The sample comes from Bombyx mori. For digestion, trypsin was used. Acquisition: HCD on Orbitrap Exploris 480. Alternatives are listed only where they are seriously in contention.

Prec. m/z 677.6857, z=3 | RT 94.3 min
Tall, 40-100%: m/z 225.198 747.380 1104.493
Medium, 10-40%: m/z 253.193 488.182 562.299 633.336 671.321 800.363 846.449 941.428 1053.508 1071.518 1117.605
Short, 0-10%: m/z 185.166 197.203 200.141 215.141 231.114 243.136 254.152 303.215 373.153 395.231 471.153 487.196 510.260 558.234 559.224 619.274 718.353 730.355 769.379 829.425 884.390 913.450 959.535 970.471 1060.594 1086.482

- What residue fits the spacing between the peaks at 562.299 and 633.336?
  The gap comes to 71.037. The residue that fits is alanine (A), residue mass 71.037.

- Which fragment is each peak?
  y2 303.215, y5 562.299, y6 633.336, y7 747.380, y8 846.449, y9 959.535, y11 1117.605, b3 373.153, b4 488.182, b5 559.224, y7-NH3 730.355, y8-NH3 829.425, b4-NH3 471.153, a2 231.114

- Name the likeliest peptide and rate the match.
  1) [-17.0265]-QFNDALELGTIVNASGDRK (90%)

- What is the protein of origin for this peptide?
  Low molecular mass lipoprotein PBMHPC-23 (P09338), residues 224 to 242 (not unique: other genes encoding it, 2).

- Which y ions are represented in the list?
  y2, y5, y6, y7, y8, y9 and y11.

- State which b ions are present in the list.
  b3, b4 and b5.

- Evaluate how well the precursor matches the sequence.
  Theory gives m/z 677.6762; the error is then +14.0 ppm.